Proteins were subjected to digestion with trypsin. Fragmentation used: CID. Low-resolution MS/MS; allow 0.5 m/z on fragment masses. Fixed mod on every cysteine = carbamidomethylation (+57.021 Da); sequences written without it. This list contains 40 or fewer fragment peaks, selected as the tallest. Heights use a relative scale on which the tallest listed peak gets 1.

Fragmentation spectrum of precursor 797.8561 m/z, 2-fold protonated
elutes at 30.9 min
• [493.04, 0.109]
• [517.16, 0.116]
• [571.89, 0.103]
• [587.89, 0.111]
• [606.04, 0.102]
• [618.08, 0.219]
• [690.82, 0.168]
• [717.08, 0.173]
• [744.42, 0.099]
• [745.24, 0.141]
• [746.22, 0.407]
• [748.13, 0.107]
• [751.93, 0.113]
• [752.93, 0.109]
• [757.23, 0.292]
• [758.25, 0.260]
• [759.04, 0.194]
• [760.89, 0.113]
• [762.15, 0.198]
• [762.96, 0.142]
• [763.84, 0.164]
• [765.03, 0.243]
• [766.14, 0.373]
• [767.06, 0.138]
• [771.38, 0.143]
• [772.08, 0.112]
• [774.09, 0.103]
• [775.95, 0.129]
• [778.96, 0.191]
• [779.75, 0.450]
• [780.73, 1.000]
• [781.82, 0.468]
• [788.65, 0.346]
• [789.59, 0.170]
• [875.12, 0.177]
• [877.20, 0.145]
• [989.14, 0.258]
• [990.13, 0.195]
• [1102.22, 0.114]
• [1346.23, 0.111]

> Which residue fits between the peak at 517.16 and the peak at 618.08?
Gap 100.92: threonine (T), residue mass 101.05.

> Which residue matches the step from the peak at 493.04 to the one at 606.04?
The spacing comes out at 113.00. That corresponds to leucine or isoleucine (L/I), residue mass 113.08.

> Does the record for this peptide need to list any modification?
Yes. Modification list: oxidation on M2.

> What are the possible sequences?
#1 TM[Oxidation]DEINEQTDNLR, near certain

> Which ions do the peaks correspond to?
493.04 -> b4, 517.16 -> y4, 587.89 -> b5-H2O, 606.04 -> b5, 618.08 -> y5, 746.22 -> y6, 788.65 -> prec-H2O 2+, 875.12 -> y7, 989.14 -> y8, 990.13 -> y8 isotope, 1102.22 -> y9, 1346.23 -> y11

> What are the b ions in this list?
b4 and b5.

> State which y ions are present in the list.
y4, y5, y6, y7, y8, y9 and y11.

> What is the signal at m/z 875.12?
The signal at m/z 875.12 is annotated y7: the last 7 residues (EQTDNLR), charge 1+.